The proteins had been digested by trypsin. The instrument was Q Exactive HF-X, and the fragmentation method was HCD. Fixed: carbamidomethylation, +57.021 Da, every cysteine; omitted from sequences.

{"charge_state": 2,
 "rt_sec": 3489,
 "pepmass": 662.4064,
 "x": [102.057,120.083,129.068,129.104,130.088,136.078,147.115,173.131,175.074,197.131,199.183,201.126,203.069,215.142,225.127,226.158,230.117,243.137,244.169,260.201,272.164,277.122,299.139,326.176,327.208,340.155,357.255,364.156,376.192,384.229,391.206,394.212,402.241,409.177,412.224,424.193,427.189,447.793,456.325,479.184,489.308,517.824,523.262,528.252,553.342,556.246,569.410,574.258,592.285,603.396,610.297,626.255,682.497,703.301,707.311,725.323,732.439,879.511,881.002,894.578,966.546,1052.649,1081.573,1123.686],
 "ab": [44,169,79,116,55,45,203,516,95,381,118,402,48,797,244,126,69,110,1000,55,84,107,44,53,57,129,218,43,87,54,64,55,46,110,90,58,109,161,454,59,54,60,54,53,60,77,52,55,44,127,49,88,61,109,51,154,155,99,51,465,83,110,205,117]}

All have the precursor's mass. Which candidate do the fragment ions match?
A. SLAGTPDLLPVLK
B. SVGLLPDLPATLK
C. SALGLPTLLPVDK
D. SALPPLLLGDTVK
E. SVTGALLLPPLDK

Which one? A, SLAGTPDLLPVLK.

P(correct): 99%
Matched peaks: 147.115 is y1; 260.201 is y2; 456.325 is y4; 569.410 is y5; 682.497 is y6; 894.578 is y8; 447.793 is y8 2+; 1052.649 is y10; 1123.686 is y11; 201.126 is b2; 272.164 is b3; 129.104 is y1-H2O; 130.088 is y1-NH3; 489.308 is y9-H2O 2+; 517.824 is y10-H2O 2+; 553.342 is y11-H2O 2+; 412.224 is b5-H2O; 173.131 is a2; 244.169 is a3; 129.068 is internal AG; 197.131 is internal PV; 230.117 is internal AGT; 326.176 is internal PDL